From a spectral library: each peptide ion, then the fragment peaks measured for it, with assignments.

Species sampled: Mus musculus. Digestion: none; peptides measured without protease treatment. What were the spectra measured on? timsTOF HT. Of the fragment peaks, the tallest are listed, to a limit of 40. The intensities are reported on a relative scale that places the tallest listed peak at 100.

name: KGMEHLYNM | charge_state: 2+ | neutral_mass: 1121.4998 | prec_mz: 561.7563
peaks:
peak 230.0453 12
peak 264.0991 19 <y2>
peak 278.1120 19 <YN internal>
peak 292.1339 18 <b5++>
peak 316.1270 11
peak 334.6885 13
peak 398.1475 9 <MEH internal>
peak 416.7177 9
peak 427.1677 25 <y3>
peak 430.2127 27 <b7++>
peak 430.7087 16
peak 446.2045 11 <b4>
peak 473.2421 13
peak 478.7179 36 <b8-NH3++>
peak 479.2166 36 <b8-NH3++ 13C>
peak 487.2336 41 <b8++>
peak 487.7224 73
peak 487.7758 10
peak 496.2352 20
peak 506.7344 17
peak 516.2466 9
peak 553.2444 21 <parent-NH3++>
peak 556.2744 14
peak 565.2580 21 <b5-H2O>
peak 566.2352 11 <b5-NH3>
peak 583.2665 87 <b5>
peak 584.2615 19
peak 668.3575 33 <a6>
peak 696.3497 100 <b6>
peak 698.3356 11
peak 842.3797 12 <b7-NH3>
peak 846.3469 30
peak 859.4086 15 <b7>
peak 859.4227 24
peak 860.4116 31
peak 895.4208 12
peak 973.4421 15 <b8>
peak 974.4420 18 <b8 13C>
peak 994.4104 13 <y8>
peak 995.4205 14 <y8 13C>
END
Estimated confidence: almost certain, 99%

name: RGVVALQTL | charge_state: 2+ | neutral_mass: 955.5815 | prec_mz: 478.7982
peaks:
peak 194.0888 3
peak 233.1442 4
peak 242.1534 3 <b5++>
peak 281.1522 5
peak 296.0893 4
peak 298.6935 4
peak 298.6985 3 <b6++>
peak 313.1952 8 <b3>
peak 325.1872 5
peak 326.1702 11
peak 384.2720 11 <a4>
peak 404.2518 3
peak 411.2825 6
peak 412.2673 24 <b4>
peak 438.2751 4
peak 440.7680 3
peak 447.2815 4
peak 455.3096 7 <a5>
peak 460.2581 5
peak 461.2825 5
peak 461.7830 18
peak 469.7863 3
peak 469.7964 6 <parent-H2O++>
peak 470.2960 10
peak 483.2895 3
peak 483.3055 96 <b5>
peak 484.3240 4
peak 490.5647 4
peak 568.3939 36 <a6>
peak 568.4106 8
peak 596.3890 95 <b6>
peak 596.4076 7
peak 613.4186 8
peak 614.4144 8
peak 660.7811 5
peak 696.4545 33 <a7>
peak 724.4489 100 <b7>
peak 725.4712 4
peak 825.4968 18 <b8>
peak 826.5123 4
END
Estimated confidence: almost certain, 98%